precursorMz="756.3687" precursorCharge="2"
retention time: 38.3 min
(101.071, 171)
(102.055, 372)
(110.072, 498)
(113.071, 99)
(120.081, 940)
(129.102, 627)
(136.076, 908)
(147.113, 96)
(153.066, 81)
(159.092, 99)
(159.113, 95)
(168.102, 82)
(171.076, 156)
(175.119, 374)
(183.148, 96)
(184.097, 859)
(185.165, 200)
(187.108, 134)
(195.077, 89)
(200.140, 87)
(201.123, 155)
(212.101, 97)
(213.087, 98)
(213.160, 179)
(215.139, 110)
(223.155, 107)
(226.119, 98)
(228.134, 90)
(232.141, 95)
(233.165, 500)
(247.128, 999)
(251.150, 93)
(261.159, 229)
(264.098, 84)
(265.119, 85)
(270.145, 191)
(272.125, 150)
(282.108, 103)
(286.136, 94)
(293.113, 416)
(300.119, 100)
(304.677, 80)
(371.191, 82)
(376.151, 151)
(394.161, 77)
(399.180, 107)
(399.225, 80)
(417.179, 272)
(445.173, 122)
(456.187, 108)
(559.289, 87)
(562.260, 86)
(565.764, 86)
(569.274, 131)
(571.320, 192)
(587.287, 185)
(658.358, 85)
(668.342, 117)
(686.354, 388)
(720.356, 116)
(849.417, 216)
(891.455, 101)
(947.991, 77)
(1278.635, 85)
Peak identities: y2 at 247.128 | b3 at 417.179 | b5 at 587.287 | b6 at 686.354 | b7 at 849.417 | b4-H2O at 456.187 | b5-H2O at 569.274 | b6-H2O at 668.342 | a5 at 559.289 | a6 at 658.358 | int(YET-H2O) at 376.151 | int(YET) at 394.161 | int(K(succ)GL) at 399.225 | imm E at 102.055 | imm Y at 136.076
Peptide candidates:
1) GMK(succ)GLVYETSVLD (0.40)

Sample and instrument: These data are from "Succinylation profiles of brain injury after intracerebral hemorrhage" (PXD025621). The sample analysed here came from Mus musculus. Brain tissue lysed in urea buffer with nicotinamide and trichostatin A, trypsin-digested, succinyllysine peptides enriched with antibody beads, C18 ZipTip desalting; EASY-nLC 1200 reverse-phase gradient, Q Exactive HF(-X) data-dependent HCD, label-free quantification. Sample details: strain: C57BL/6; material: brain tissue; treatment: sham (saline injection); time: 3 days after surgery; extract: succinyllysine-enriched peptides. The proteins underwent trypsin digestion. Instrument = Q Exactive HF; fragmentation = HCD.